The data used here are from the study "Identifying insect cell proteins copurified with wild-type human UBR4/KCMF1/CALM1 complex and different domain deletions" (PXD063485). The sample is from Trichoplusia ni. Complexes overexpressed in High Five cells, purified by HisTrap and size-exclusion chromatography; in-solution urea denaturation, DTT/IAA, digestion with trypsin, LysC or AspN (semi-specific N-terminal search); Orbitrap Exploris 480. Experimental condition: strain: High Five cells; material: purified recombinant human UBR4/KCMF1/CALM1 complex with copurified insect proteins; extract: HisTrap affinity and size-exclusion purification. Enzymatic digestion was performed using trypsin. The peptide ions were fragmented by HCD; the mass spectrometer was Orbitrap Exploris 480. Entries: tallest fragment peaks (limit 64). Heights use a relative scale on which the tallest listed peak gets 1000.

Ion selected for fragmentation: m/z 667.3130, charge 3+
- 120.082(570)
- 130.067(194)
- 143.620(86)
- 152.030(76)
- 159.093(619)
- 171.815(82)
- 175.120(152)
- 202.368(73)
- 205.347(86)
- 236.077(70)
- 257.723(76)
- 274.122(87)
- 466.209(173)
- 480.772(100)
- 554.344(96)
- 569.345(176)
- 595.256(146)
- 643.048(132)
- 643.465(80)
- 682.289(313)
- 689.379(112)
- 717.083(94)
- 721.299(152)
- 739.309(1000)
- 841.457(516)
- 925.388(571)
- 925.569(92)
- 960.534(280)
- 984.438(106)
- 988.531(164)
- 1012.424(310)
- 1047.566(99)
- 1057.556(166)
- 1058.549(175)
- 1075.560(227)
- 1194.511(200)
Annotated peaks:
y1 175.12
y4 466.21
y5 595.26
y6 682.29
y7 739.31
y8 925.39
y9 1012.42
b5 569.35
b8 841.46
b9 988.53
b10 1075.56
y7-H2O 721.30
b10-H2O 1057.56
a9 960.53
a10 1047.57
internal-SW 274.12
imm F 120.08
imm W 159.09
Shortlist:
- ALRLDTGNFSWGSECSTR [confident, 99%]
Elemental formula: C84H130N26O29S | Theoretical neutral mass: 1998.9218 Da | Neutral mass: 1998.917 Da